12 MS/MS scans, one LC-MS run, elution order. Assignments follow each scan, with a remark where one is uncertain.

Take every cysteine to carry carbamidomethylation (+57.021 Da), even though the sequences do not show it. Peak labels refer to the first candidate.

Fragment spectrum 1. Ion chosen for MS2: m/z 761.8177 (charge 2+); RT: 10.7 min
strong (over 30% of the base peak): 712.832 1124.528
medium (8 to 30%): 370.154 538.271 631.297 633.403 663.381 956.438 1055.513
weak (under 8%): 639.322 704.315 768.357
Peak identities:
370.154,b3-H3PO4
538.271,y4
631.297,y11-H3PO4²⁺
639.322,y5
712.832,p-H3PO4²⁺
768.357,y6
956.438,y8
1055.513,y9
1124.528,y10-H3PO4
Proposed sequence: YHS(ph)VSTETPHER - 99%

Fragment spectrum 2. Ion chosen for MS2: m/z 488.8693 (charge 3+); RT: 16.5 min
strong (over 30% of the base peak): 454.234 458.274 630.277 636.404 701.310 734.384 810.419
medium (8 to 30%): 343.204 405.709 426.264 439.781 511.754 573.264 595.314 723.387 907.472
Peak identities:
343.204,y3-H2O
405.709,y8²⁺
454.234,y9²⁺
458.274,y4
511.754,y10²⁺
723.387,y7
810.419,y8
907.472,y9
Proposed sequence: S(ph)GSMDPSGAHPSVR - 45%; else SGS(ph)MDPSGAHPSVR - 45%

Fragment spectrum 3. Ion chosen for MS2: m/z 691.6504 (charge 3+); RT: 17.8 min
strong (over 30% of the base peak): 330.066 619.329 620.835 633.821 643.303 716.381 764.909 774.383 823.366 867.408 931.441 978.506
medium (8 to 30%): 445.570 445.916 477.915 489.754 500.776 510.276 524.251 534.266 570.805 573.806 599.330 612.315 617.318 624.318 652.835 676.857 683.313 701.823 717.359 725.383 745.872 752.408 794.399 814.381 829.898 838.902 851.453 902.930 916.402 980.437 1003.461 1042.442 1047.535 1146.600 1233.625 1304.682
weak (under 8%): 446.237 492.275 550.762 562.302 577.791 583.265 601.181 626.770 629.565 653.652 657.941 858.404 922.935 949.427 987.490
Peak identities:
489.754,y9²⁺
524.251,b7-H2O
573.806,y11-H3PO4²⁺
617.318,y12-H3PO4²⁺
624.318,y6
652.835,y13-H3PO4²⁺
701.823,y13²⁺
717.359,y14-H3PO4²⁺
745.872,y15-H3PO4²⁺
752.408,y7
774.383,y16-H3PO4²⁺
823.366,y16²⁺
838.902,y17-H3PO4²⁺
867.408,y18-H3PO4²⁺
902.930,y19-H3PO4²⁺
916.402,y18²⁺
931.441,y20-H3PO4²⁺
978.506,y9
980.437,y20²⁺
1047.535,y10-H3PO4
1146.600,y11-H3PO4
1233.625,y12-H3PO4
1304.682,y13-H3PO4
Proposed sequence: LGAGEGGEASVS(ph)PEKTSTTSK - 95%

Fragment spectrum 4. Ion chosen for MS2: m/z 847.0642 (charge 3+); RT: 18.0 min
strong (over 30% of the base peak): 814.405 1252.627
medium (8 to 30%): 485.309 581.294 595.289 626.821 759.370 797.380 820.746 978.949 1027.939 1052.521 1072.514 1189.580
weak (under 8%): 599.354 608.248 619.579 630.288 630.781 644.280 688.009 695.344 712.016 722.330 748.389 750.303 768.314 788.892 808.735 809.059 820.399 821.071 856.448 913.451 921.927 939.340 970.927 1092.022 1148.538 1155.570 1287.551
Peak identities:
485.309,y5
595.289,b15-H3PO4²⁺
599.354,y6
608.248,b6
626.821,y14²⁺
644.280,b15²⁺
695.344,y15²⁺
814.405,p-H3PO4³⁺
856.448,y9
921.927,b23-H3PO4²⁺
970.927,b23²⁺
978.949,b24-H3PO4²⁺
1027.939,b24²⁺
1052.521,b14-H3PO4
1155.570,y13
1189.580,b15-H3PO4
1252.627,y14
1287.551,b15
Proposed sequence: RAS(ph)AAAAAGGGATGHPGGGQGAENPAGLK - 80%; else RASAAAAAGGGAT(ph)GHPGGGQGAENPAGLK - 10%

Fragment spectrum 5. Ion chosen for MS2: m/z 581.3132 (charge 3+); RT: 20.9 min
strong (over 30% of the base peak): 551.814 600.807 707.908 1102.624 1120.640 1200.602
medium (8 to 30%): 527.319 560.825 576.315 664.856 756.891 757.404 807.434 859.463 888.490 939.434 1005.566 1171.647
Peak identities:
527.319,y5
551.814,y11-H3PO4²⁺
600.807,y11²⁺
664.856,y12²⁺
707.908,y14-H3PO4²⁺
756.891,y14²⁺
807.434,y15²⁺
1005.566,y10-H3PO4
1102.624,y11-H3PO4
1200.602,y11
Proposed sequence: KTPSKPPAQLS(ph)PSVPK - 90%

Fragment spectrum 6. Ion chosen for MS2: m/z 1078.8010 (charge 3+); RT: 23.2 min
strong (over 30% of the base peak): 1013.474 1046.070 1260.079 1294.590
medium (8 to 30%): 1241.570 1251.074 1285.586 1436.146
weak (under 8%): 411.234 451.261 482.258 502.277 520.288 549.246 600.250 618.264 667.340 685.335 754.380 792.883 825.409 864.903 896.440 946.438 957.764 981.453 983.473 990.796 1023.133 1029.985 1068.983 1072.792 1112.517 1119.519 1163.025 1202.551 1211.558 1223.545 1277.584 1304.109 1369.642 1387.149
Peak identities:
451.261,b5-H3PO4
482.258,y4
549.246,b5
618.264,b6-H3PO4
667.340,y7
685.335,y14²⁺
754.380,y8
792.883,y16²⁺
825.409,y9
864.903,y18²⁺
896.440,y10
946.438,y19²⁺
957.764,y29³⁺
983.473,y11
1023.133,y31³⁺
1068.983,y22²⁺
1072.792,p-H2O³⁺
1112.517,y12
1119.519,y23²⁺
1163.025,y24²⁺
1202.551,y25-H2O²⁺
1211.558,y25²⁺
1223.545,y13-H2O
1241.570,y13
1251.074,y26-H2O²⁺
1260.079,y26²⁺
1294.590,y27-H3PO4²⁺
1369.642,y14
1387.149,y29-H3PO4²⁺
1436.146,y29²⁺
Proposed sequence: S(ph)PVGKS(ph)PPSTGSTYGSSQKEESAASGGAAYTK - 98%

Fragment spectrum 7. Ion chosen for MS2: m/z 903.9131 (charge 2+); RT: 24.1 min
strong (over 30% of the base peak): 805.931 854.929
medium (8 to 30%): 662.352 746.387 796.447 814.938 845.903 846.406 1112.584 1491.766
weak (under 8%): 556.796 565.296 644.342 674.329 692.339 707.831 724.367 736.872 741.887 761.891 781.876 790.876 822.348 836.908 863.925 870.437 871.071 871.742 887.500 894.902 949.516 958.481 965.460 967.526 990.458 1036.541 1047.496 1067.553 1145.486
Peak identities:
565.296,y5
644.342,y6-H2O
662.352,y6
781.876,b15-H3PO4²⁺
822.348,b8-H3PO4
854.929,p-H3PO4²⁺
887.500,y8
894.902,p-H2O²⁺
1047.496,b10-H3PO4
1145.486,b10
Proposed sequence: RGS(ph)VSSVS(ph)PKPPSSFK - 30%; else RGSVS(ph)SVS(ph)PKPPSSFK - 25%; else RGSVSS(ph)VS(ph)PKPPSSFK - 20%; else RGS(ph)VSS(ph)VSPKPPSSFK - 5%

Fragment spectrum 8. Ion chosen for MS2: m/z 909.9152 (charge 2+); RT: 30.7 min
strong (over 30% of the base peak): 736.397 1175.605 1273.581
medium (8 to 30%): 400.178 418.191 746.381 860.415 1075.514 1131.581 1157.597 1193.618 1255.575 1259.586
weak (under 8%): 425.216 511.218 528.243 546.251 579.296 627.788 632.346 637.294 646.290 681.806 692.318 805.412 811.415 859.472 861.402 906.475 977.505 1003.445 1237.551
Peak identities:
400.178,b4-H2O
418.191,b4
425.216,y3
528.243,b5-H2O
546.251,b5
637.294,y11²⁺
692.318,y12-H2O²⁺
736.397,y6
805.412,y7-H3PO4
906.475,y8-H3PO4
977.505,y9-H3PO4
1175.605,y11-H3PO4
1255.575,y11-H2O
1273.581,y11
Proposed sequence: TSQTQPTATS(ph)PLTSYR - 85%

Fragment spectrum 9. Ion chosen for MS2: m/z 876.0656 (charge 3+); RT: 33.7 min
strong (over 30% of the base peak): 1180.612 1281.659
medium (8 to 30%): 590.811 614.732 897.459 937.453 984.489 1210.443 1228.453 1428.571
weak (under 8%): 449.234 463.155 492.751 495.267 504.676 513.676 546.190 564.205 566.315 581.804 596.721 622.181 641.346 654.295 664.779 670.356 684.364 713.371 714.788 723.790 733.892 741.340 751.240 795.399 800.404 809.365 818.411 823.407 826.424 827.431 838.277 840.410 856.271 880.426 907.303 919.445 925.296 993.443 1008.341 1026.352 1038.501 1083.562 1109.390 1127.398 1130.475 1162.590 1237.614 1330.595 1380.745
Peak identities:
449.234,y8²⁺
463.155,b8-H2O²⁺
492.751,y9²⁺
495.267,y4
513.676,b9-H2O²⁺
564.205,b10-H2O²⁺
566.315,y5
581.804,y11-H2O²⁺
590.811,y11²⁺
614.732,b11-H2O²⁺
622.181,b5
654.295,internal PSFAHN
713.371,y6
714.788,b13-H2O²⁺
723.790,b13²⁺
751.240,b6-H2O
800.404,y7
838.277,b7-H2O
880.426,y8-NH3
897.459,y8
925.296,b8-H2O
984.489,y9
1026.352,b9-H2O
1083.562,y10
1127.398,b10-H2O
1162.590,y11-H2O
1180.612,y11
1228.453,b11-H2O
1281.659,y12
1380.745,y13
1428.571,b13-H2O
Proposed sequence: HS(ph)SETFSSTTTVTPVSPSFAHNPK - 45%; else HSS(ph)ETFSSTTTVTPVSPSFAHNPK - 40%; else HSSET(ph)FSSTTTVTPVSPSFAHNPK - 10%

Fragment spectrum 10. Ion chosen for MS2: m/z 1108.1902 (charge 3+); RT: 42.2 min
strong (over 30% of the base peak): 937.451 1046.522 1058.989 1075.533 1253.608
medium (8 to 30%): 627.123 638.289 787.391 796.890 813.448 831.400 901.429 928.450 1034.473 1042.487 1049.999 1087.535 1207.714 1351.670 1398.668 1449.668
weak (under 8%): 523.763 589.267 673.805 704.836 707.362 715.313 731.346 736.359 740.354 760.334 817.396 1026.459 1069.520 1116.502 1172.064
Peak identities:
589.267,y7
704.836,y15²⁺
731.346,y9
796.890,y17²⁺
813.448,b8
831.400,y18-H2O²⁺
928.450,y20-H2O²⁺
937.451,y20²⁺
1049.999,b21²⁺
1069.520,y12-H2O
1075.533,p-H3PO4³⁺
1087.535,y12
1172.064,y25²⁺
1351.670,b14-H3PO4
1398.668,y30-H3PO4²⁺
1449.668,b14
Proposed sequence: KKGDGVLDS(ph)PDSGLPPSPSPSHWGLAAGGGGGER - 85%; else KKGDGVLDSPDS(ph)GLPPSPSPSHWGLAAGGGGGER - 5%

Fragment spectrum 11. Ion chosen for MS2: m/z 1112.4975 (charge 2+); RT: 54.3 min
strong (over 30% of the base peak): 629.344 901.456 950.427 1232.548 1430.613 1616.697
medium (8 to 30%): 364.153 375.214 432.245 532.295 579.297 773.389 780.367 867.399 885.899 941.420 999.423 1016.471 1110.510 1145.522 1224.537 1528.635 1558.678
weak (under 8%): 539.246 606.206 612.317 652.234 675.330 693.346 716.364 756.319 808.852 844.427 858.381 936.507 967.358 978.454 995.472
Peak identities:
532.295,y4
612.317,y5-NH3
629.344,y5
716.364,y6
773.389,y7
808.852,y15-H3PO4²⁺
844.427,y8
858.381,y16-H3PO4²⁺
901.456,y9
950.427,y18-H3PO4²⁺
999.423,y18²⁺
1016.471,y10
1145.522,y11
1232.548,y12
1430.613,y14-H3PO4
1616.697,y15-H3PO4
Proposed sequence: LLPSVWS(ph)ESEDGAGSPPPYR - 95%

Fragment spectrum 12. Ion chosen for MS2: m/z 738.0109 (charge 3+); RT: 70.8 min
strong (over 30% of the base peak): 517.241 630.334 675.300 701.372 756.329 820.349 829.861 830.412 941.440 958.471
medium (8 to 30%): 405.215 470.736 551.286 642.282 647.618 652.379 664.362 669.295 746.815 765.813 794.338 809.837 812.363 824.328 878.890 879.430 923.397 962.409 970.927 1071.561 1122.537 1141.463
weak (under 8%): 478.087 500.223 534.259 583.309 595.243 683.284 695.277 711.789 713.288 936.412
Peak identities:
470.736,y8-H2O²⁺
500.223,y4-NH3
517.241,y4
630.334,y5
695.277,b6-H2O
701.372,y6
713.288,b6
794.338,b7-H2O
812.363,b7
830.412,y7
923.397,b8-H2O
941.440,y8-NH3
958.471,y8
1071.561,y9
1141.463,b10
Proposed sequence: YSTMETVEEALQEAINNNR - 90%

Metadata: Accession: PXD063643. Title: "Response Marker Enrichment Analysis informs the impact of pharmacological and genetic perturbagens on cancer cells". This one is from Homo sapiens. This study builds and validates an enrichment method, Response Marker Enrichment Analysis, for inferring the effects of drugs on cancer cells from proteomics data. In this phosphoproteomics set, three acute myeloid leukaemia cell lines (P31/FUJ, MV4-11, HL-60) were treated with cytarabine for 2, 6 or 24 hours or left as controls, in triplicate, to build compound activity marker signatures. Proteins were cut into peptides with trypsin. The spectra were recorded on Q Exactive.